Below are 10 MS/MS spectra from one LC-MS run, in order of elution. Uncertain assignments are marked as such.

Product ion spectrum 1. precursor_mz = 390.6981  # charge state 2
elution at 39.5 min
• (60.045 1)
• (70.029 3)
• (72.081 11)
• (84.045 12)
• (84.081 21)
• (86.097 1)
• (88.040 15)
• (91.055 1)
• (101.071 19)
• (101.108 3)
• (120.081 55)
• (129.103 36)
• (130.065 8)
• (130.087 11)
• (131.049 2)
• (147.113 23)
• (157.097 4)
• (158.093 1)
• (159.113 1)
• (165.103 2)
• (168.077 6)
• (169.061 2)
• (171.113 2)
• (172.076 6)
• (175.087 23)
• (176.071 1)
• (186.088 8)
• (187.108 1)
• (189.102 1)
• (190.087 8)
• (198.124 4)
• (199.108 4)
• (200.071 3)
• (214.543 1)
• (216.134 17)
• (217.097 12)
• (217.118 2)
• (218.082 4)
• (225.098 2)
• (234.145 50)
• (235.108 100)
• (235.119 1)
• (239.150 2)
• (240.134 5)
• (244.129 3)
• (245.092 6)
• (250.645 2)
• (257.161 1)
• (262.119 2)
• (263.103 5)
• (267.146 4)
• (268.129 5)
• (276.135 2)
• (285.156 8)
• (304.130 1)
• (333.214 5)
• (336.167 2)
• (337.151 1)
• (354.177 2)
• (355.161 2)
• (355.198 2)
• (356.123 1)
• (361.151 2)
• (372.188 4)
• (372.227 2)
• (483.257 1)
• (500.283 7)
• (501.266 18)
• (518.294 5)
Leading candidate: DFQGVSK
Estimated confidence: unlikely
Annotated peaks: Imm-S at 60.045, Imm-V at 72.081, Imm-Q-NH3 at 84.045, Imm-K-NH3 at 84.081, a1 at 88.040, Imm-Q at 101.071, Imm-K at 101.108, Imm-F at 120.081, y1-H2O at 129.103, y1-NH3 at 130.087, y1 at 147.113, internal GV at 157.097, internal QG-CO at 158.093, internal QG at 186.088, y4-NH3++ at 187.108, y2-H2O at 216.134, y2-NH3 at 217.118, y2 at 234.145, a2 at 235.108, internal GVS at 244.129, b2-H2O at 245.092, y5-H2O++ at 250.645, b2 at 263.103, internal FQ at 276.135, internal QGV at 285.156, y3 at 333.214, internal QGVS at 372.188, y4-H2O at 372.227, y5-H2O at 500.283, y5-NH3 at 501.266, y5 at 518.294

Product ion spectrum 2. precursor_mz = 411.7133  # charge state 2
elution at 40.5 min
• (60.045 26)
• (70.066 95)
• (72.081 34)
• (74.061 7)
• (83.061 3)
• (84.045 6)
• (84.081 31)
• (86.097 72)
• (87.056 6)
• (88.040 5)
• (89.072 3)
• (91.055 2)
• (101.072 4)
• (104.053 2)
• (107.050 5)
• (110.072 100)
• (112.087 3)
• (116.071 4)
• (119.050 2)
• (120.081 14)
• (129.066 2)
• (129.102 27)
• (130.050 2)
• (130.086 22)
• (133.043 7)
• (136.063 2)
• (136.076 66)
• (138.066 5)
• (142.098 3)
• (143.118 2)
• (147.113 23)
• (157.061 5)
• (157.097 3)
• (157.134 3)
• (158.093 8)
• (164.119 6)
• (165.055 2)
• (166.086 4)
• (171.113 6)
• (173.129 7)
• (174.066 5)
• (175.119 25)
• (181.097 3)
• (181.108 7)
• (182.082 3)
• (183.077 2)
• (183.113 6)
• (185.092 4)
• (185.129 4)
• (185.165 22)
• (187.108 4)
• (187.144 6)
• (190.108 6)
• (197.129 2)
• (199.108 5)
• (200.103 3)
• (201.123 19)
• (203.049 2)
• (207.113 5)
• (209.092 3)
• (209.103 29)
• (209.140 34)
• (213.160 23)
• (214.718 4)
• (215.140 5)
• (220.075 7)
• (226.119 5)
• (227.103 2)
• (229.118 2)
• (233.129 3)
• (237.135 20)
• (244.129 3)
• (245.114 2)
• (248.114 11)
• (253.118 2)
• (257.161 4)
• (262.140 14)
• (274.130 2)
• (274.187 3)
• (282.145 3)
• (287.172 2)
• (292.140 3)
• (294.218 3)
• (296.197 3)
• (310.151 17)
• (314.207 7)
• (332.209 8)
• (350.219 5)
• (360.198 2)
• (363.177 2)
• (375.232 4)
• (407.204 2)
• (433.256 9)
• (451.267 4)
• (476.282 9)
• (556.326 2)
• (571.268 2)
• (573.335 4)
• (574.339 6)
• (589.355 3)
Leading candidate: no reliable match
Several fragments fit a peptide of similar m/z: HATPYSPTTVR, 3+, precursor 410.55. Ions: y1 at 175.119, b2 at 209.103, y2 at 274.187, b3 at 310.151, y3 at 375.232, b4 at 407.204, y4 at 476.282, y5 at 573.335

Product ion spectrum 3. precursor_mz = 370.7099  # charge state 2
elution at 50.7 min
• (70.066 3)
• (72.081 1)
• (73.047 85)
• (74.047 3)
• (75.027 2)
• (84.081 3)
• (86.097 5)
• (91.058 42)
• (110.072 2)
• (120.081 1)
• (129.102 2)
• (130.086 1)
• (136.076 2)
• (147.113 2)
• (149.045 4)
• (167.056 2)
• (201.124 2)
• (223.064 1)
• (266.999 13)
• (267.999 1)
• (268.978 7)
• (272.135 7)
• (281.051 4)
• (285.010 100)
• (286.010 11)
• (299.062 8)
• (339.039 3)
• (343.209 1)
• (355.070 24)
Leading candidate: none found

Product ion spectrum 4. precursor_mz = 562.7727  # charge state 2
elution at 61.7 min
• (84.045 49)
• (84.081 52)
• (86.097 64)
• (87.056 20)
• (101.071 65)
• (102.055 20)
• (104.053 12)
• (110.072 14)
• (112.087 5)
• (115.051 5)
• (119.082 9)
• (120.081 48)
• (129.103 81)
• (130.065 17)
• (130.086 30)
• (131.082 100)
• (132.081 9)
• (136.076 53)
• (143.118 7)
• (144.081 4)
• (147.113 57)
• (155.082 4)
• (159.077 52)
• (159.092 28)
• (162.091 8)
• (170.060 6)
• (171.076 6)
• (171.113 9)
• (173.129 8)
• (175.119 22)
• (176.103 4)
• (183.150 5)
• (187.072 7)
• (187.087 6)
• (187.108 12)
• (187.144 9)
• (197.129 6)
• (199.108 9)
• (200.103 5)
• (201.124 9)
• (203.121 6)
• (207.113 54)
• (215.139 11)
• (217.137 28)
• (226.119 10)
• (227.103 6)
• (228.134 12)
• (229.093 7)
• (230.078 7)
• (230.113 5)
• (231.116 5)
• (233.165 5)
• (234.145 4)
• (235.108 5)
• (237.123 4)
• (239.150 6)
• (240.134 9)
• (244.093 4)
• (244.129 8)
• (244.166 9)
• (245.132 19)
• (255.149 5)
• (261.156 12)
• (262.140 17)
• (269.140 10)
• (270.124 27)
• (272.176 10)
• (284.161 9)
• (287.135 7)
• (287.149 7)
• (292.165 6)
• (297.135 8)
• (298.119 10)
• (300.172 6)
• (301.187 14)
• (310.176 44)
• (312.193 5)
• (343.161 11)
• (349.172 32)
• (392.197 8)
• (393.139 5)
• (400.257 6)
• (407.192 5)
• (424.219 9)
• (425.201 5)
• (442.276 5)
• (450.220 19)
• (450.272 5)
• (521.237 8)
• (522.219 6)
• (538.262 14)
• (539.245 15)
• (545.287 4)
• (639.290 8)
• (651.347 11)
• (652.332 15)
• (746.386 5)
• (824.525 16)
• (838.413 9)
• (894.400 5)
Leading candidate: unidentified

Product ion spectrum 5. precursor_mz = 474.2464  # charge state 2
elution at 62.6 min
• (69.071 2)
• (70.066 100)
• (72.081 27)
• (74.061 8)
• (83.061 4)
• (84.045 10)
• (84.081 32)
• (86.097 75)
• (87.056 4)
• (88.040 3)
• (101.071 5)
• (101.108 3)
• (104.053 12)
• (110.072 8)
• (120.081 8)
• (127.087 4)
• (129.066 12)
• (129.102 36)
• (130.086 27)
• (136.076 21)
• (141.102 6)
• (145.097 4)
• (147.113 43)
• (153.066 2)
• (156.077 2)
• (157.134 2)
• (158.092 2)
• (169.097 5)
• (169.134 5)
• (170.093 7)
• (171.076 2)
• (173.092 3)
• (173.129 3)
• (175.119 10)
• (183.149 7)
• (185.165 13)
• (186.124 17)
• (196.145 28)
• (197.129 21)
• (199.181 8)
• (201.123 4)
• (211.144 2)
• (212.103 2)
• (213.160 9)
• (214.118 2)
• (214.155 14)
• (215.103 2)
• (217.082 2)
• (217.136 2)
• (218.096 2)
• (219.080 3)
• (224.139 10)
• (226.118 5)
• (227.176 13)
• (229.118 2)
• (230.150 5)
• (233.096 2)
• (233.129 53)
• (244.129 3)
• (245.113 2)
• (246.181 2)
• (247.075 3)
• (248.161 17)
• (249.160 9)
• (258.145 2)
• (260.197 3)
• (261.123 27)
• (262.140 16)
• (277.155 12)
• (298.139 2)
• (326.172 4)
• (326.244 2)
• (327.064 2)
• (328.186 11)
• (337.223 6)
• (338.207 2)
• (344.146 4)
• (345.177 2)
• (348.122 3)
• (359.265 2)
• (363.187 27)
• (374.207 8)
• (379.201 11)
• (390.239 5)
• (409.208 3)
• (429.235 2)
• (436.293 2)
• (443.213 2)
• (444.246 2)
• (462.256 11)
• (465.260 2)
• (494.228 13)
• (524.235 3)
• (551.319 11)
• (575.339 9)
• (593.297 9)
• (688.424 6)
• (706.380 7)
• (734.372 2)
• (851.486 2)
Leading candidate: NVPIDFDK
Estimated confidence: likely
Annotated peaks: Imm-P at 70.066, Imm-V at 72.081, Imm-K-NH3 at 84.081, Imm-L/I at 86.097, a1 at 87.056, Imm-D at 88.040, Imm-K at 101.108, Imm-F at 120.081, y1-H2O at 129.102, y1-NH3 at 130.086, y1 at 147.113, a2 at 186.124, b2 at 214.118, y2-H2O at 244.129, y2-NH3 at 245.113, y2 at 262.140, internal PID at 326.172, y3 at 409.208, y4 at 524.235, y6 at 734.372

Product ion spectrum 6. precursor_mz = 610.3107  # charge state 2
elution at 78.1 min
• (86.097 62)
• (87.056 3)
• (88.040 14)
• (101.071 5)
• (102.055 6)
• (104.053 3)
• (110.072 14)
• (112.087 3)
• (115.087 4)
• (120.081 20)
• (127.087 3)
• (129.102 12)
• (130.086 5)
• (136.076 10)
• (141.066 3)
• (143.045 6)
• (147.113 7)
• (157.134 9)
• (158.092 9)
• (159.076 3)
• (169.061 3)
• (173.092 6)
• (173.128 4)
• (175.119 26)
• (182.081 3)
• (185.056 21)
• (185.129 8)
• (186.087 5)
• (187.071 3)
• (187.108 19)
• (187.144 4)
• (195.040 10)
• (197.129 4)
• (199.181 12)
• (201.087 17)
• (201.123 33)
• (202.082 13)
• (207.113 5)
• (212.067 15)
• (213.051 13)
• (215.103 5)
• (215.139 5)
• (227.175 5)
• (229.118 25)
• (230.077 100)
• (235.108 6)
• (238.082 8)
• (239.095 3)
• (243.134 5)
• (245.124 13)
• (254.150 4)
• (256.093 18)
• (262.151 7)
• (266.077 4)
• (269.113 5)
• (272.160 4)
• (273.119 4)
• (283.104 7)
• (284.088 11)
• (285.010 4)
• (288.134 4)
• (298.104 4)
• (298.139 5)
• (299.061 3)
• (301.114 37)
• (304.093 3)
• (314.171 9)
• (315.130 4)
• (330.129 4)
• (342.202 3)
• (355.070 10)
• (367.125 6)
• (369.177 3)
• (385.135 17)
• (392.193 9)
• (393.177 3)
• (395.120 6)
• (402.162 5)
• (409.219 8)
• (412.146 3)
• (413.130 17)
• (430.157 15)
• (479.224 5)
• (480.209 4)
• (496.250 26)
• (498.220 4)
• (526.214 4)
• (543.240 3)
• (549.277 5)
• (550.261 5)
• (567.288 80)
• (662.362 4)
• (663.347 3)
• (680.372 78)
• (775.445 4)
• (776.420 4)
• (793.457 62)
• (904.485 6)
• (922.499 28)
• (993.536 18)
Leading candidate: unidentified

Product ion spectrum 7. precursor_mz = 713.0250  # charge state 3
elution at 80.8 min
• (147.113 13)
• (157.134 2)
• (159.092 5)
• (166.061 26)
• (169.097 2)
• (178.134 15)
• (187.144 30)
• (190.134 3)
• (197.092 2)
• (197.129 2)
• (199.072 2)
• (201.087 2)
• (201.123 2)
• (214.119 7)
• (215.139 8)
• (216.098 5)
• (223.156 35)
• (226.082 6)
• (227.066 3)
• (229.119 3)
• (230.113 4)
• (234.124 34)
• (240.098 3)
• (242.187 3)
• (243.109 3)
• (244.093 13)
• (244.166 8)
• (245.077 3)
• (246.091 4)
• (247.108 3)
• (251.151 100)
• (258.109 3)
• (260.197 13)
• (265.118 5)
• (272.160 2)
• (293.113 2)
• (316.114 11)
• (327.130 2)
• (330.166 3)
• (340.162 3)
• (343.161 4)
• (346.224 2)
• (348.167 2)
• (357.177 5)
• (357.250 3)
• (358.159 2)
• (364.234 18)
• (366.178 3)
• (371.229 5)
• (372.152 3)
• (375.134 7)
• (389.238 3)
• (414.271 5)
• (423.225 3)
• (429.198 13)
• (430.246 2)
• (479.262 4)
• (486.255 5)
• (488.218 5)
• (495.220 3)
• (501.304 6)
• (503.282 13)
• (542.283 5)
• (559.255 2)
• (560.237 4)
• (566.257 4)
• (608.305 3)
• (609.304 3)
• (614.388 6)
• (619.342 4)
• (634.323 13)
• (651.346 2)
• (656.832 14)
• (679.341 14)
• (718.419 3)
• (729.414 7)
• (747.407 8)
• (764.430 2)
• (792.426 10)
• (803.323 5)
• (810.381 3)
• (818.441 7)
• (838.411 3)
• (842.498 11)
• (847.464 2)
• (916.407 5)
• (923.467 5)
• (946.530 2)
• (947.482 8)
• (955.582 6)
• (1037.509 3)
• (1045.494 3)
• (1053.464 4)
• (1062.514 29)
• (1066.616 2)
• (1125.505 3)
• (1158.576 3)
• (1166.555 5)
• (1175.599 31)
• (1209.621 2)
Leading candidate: not identified
Several fragments fit a peptide of similar m/z: LHIDEALMNELK, 2+, precursor 713.37. Ions: y1 at 147.113, b2 at 251.151, y2 at 260.197, b3 at 364.234, y3 at 389.238, b4 at 479.262, y4 at 503.282, b5 at 608.305, y5 at 634.323, b6 at 679.341, y6 at 747.407, b7 at 792.426, y7 at 818.441, b8 at 923.467, y8 at 947.482, b9 at 1037.509, y9 at 1062.514, b10 at 1166.555, y10 at 1175.599

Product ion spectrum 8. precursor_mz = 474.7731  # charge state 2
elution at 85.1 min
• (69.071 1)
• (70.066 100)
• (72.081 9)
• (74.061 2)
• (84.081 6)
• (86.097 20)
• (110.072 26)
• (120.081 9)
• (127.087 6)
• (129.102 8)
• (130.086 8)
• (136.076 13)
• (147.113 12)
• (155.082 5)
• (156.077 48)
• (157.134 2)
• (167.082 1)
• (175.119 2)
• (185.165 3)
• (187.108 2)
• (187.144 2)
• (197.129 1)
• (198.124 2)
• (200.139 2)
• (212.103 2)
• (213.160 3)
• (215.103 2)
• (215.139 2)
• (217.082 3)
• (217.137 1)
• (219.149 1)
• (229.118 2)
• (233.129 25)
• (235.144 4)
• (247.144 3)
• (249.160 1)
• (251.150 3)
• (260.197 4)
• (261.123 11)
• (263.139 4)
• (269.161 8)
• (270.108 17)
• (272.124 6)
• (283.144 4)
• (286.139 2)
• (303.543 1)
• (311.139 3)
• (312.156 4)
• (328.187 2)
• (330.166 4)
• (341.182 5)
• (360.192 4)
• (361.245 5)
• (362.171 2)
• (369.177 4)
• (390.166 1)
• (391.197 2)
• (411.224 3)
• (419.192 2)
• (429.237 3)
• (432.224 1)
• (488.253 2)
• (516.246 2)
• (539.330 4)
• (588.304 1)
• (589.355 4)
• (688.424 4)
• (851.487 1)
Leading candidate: no confident match

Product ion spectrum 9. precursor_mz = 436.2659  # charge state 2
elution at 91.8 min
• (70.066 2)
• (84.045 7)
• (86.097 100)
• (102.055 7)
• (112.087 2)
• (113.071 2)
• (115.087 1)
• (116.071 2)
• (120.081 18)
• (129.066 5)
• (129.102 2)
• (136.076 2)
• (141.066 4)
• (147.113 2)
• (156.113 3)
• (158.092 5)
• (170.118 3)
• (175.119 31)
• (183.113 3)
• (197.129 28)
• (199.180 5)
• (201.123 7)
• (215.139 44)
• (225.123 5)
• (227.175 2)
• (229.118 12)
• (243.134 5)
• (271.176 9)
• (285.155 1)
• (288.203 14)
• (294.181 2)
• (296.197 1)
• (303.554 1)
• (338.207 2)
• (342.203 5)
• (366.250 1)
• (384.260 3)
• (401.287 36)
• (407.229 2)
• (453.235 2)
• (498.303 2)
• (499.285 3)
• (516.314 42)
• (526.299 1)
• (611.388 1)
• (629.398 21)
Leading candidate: ELLDLLR
Estimated confidence: probable
PTMs: none
Formula: C39H70N10O12
Error: -0.3 ppm
Residues the ladder does not order: E1-L2
Annotated peaks: Imm-E-H2O at 84.045, Imm-L/I at 86.097, a1 at 102.055, Imm-R-NH3 at 112.087, y1-NH3 at 158.092, y1 at 175.119, internal LL-CO at 199.180, internal LD-CO at 201.123, a2 at 215.139, b2-H2O at 225.123, internal LL at 227.175, internal LD at 229.118, b2 at 243.134, y2-NH3 at 271.176, y2 at 288.203, b3-H2O at 338.207, internal LLD at 342.203, y3-NH3 at 384.260, y3 at 401.287, b4-H2O at 453.235, y4-H2O at 498.303, y4-NH3 at 499.285, y4 at 516.314, y5-H2O at 611.388, y5 at 629.398

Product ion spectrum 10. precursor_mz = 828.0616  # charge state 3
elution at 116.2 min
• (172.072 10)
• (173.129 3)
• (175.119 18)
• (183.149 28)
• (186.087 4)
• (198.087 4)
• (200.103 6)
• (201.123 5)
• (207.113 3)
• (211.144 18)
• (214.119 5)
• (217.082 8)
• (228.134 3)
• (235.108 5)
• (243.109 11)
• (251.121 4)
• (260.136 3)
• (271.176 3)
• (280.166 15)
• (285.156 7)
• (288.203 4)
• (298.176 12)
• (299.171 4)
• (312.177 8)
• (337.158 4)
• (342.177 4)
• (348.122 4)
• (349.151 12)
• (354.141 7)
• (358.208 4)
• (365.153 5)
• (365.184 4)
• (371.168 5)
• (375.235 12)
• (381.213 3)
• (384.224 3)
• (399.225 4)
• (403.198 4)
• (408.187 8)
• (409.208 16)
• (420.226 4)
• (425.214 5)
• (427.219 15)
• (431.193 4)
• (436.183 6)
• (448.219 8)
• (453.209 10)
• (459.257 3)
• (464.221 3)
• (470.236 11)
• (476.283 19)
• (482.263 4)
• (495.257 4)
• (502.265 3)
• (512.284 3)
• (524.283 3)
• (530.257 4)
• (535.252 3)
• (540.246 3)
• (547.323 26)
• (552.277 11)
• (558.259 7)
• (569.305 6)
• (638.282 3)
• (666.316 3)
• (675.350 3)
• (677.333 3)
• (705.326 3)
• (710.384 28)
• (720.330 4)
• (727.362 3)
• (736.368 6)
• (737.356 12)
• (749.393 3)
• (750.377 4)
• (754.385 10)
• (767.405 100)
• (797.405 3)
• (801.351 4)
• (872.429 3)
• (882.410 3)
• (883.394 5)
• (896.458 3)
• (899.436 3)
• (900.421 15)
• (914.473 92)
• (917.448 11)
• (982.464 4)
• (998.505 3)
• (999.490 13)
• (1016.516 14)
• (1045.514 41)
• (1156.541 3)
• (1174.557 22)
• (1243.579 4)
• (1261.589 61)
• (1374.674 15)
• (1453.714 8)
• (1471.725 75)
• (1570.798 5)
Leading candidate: unidentified

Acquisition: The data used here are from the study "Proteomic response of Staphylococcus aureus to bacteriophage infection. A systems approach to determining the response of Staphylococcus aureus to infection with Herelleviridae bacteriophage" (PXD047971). The sample comes from Staphylococcus aureus. The study asks how a phage-resistant clinical Staphylococcus aureus strain of sequence type 239 responds to infection with a Herelleviridae phage. Exponential cultures were either infected with phage vB_SauM-515A1 at MOI 10 or left uninfected for 30 min, in three biological replicates, and analysed by proteomics alongside transcriptomics. Conditions of this sample: strain: SA191REV (sequence type 239); material: cells; medium: LB. Cleaved with trypsin. Spectra from Q Exactive HF.